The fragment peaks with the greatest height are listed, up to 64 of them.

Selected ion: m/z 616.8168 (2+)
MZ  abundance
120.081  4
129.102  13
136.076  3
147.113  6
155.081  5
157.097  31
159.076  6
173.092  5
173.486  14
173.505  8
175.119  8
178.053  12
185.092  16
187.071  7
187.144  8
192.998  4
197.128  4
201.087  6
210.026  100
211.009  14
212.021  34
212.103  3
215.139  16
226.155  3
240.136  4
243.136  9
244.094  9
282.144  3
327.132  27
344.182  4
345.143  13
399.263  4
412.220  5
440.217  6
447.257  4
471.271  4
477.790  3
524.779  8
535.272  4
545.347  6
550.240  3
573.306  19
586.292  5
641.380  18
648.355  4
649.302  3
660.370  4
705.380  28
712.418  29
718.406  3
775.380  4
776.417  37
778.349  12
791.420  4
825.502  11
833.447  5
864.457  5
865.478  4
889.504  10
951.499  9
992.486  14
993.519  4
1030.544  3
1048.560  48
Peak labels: 175.119 = y1+, 545.347 = y5+, 660.370 = y6+, 864.457 = y8+, 951.499 = y9+, 1048.560 = y10+, 524.779 = y10++, 573.306 = y11++, 185.092 = b2+, 282.144 = b3+, 1030.544 = y10-H2O+, 157.097 = a2+, 120.081 = immonium F
Candidates:
- SPPSGFDSVIAR (99%)
PTMs: none | Calculated mass: 1231.6197 Da | Matched intensity: 22% | From protein: Protein mono-ADP-ribosyltransferase PARP3 (Parp3, Q3ULW8) | Taxon: Mus musculus | Neutral mass: 1231.619 Da | Order taken from the database: G5-F6, S8-A11

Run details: This one is from Mus musculus. Digestion of the proteins employed trypsin. Mass spectrometer Orbitrap Fusion Lumos, fragmentation HCD.